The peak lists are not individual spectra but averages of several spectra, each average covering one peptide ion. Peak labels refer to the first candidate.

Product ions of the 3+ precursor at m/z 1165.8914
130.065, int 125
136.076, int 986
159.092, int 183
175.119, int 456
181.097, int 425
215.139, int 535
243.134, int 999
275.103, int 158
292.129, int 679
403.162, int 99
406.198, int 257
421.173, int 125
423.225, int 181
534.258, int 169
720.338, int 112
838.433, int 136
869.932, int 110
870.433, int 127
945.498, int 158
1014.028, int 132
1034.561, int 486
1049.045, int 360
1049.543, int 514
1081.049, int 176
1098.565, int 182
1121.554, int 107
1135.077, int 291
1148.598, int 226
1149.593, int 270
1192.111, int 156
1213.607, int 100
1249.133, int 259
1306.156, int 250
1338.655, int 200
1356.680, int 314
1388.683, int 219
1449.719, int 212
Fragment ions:
136.076: immonium Y
159.092: immonium W
175.119: y1
215.139: a2
243.134: b2
292.129: YQ internal
403.162: EYQ-H2O internal
406.198: b3
421.173: EYQ internal
534.258: b4
720.338: b5
838.433: y16-CH4SO++
870.433: y16++
1034.561: y10-CH4SO
1098.565: y10
1149.593: y11-CH4SO
1213.607: y11
1356.680: y26-CH4SO++
1388.683: y26++
Best candidate: LEYQWTNNIGDAHTIGTRPDN[Deamidated]GM[Oxidation]LSLGVSYR (0.65); or LEYQWTN[Deamidated]NIGDAHTIGTRPDNGM[Oxidation]LSLGVSYR (0.15); or LEYQWTNN[Deamidated]IGDAHTIGTRPDNGM[Oxidation]LSLGVSYR (0.10)
Organism: Escherichia coli

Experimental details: In terms of species, the sample is from Escherichia coli. Fragmentation type: HCD.